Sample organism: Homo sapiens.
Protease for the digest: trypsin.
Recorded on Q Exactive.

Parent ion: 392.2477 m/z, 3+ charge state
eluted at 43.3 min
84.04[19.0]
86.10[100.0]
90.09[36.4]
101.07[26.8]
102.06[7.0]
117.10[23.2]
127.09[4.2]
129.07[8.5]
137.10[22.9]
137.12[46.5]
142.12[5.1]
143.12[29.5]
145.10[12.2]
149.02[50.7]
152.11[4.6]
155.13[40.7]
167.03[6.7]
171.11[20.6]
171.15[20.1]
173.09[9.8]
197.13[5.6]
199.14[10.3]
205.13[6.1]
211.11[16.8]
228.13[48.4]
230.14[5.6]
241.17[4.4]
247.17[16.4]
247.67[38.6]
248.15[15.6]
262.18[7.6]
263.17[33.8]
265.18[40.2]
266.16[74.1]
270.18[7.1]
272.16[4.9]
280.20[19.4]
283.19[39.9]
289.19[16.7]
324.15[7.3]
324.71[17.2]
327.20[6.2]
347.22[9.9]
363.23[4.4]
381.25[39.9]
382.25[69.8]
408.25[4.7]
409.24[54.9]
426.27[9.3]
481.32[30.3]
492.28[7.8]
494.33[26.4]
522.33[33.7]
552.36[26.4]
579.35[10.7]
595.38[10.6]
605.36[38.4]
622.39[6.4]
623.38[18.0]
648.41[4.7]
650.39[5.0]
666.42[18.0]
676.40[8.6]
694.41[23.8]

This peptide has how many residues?
The peptide has 10 residues.

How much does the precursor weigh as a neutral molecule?
1173.721 Da, obtained as 3 × (m/z − 1.00728).

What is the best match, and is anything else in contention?
IR[Label:13C(6)15N(4)]ELTAVVQK[Label:13C(6)15N(2)], 0.99

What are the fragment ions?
[(84.04, "E-H2O immonium"), (86.10, "L/I immonium"), (101.07, "Q immonium"), (102.06, "E immonium"), (137.12, "y1-H2O"), (143.12, "int(AV-CO)"), (145.10, "int(TA-CO)"), (155.13, "y1"), (171.11, "int(AV)"), (171.15, "int(VV-CO)"), (173.09, "int(TA)"), (199.14, "int(VV)"), (205.13, "b3(2+)"), (228.13, "int(VQ)"), (241.17, "y4(2+)"), (263.17, "b2-NH3"), (265.18, "y2-H2O"), (266.16, "y2-NH3"), (270.18, "int(AVV)"), (272.16, "int(TAV)"), (280.20, "b2"), (283.19, "y2"), (327.20, "y6(2+)"), (381.25, "a3"), (382.25, "y3"), (409.24, "b3"), (481.32, "y4"), (494.33, "a4"), (522.33, "b4"), (552.36, "y5"), (595.38, "a5"), (605.36, "b5-H2O"), (623.38, "b5"), (666.42, "a6"), (676.40, "b6-H2O"), (694.41, "b6")]